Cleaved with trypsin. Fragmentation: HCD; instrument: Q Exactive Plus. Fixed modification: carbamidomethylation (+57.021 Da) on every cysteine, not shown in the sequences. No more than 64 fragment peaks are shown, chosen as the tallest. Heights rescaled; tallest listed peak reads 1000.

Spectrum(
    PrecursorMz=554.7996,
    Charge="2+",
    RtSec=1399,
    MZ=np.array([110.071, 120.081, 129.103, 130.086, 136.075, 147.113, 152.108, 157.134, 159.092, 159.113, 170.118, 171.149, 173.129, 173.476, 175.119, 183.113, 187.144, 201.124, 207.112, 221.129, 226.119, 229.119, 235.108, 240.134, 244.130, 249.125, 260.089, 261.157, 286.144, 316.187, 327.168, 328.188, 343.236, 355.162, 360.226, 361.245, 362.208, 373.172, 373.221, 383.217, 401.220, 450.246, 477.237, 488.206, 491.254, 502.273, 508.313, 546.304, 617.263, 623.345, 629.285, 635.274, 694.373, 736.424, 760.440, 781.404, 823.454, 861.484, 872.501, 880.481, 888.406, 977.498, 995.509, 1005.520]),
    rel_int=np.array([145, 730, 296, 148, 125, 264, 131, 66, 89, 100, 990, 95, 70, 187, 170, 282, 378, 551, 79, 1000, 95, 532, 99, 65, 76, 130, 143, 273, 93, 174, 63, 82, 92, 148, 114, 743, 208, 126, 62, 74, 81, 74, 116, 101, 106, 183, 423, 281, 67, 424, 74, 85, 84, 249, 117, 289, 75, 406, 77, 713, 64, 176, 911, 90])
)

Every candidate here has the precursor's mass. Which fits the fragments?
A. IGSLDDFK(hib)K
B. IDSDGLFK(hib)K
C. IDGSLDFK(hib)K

Candidate C, IDGSLDFK(hib)K. The b and y ion matches total 5 for A, 7 for B and 11 for C.

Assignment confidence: probable, 90%
Annotation:
120.081  imm F
129.103  y1-H2O
130.086  y1-NH3
147.113  y1
201.124  a2
229.119  b2
260.089  internal DGS
286.144  b3
343.236  y2-H2O
355.162  b4-H2O
361.245  y2
362.208  internal FK(hib)
373.172  b4
477.237  internal DFK(hib)
508.313  y3
623.345  y4
736.424  y5
823.454  y6
880.481  y7
977.498  y8-H2O
995.509  y8